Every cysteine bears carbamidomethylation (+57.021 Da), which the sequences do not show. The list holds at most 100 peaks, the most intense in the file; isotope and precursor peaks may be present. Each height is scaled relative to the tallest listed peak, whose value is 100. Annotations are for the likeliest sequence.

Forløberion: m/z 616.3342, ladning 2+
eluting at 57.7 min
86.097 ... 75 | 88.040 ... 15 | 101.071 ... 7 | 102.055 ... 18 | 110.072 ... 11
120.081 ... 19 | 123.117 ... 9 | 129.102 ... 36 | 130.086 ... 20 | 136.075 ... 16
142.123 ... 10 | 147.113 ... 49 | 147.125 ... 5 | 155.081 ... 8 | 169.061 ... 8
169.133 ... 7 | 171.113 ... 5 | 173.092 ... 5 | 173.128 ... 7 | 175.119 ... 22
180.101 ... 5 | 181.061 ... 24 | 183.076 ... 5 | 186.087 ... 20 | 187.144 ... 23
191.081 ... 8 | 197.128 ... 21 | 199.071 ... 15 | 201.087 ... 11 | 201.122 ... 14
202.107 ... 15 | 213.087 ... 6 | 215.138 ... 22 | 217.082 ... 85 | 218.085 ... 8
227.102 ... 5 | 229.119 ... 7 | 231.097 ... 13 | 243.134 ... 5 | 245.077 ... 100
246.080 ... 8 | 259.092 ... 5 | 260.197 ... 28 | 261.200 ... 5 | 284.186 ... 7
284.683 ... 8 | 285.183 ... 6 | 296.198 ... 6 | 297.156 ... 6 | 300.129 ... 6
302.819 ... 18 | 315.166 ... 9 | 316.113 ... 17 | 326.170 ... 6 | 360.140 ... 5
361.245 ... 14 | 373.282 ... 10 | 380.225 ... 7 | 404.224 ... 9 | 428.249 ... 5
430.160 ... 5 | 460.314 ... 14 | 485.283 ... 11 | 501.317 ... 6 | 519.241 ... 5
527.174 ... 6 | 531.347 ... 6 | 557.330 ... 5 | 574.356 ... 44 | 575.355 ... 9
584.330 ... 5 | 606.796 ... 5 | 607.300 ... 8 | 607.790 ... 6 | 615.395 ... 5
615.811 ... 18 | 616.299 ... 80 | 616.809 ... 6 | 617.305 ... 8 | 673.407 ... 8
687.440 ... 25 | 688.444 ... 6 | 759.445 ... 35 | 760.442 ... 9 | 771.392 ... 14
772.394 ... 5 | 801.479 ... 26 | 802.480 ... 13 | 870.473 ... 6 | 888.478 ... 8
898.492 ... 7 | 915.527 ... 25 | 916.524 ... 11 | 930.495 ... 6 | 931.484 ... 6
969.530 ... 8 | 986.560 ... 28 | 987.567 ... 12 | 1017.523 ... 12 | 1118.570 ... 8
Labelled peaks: 86.097 imm(L/I), 147.113 y1, 129.102 y1-H2O, 759.445 y7, 260.197 y2, 187.144 a2, 215.138 b2, 197.128 b2-H2O, 130.086 y1-NH3, 102.055 imm(E), 361.245 y3, 1017.523 y9, 760.442 y7 isotope, 888.478 y8, 1118.570 y10, 380.225 y7++, 326.170 b3-H2O, 870.473 y8-H2O, 531.347 y5, 360.140 internal TEE, 261.200 y2 isotope
Candidate peptides:
1) ITEEPMGITLK, probability 99%
PTMs: none; Theoretical neutral mass: 1230.6530 Da; Precursor mass error: +0.7 ppm; Matched intensity: 28%; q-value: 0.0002; Protein match: 55 kDa erythrocyte membrane protein (Mpp1, P70290); Residues: 77-87; Precursor neutral mass: 1230.654 Da; Order taken from the database: P5-M6, G7-I8

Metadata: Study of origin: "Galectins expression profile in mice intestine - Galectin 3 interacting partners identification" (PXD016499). Origin (species): Mus musculus. Sample conditions: strain: C57BL/6; material: jejunum enterocytes. enzyme=trypsin. The method of fragmentation was HCD.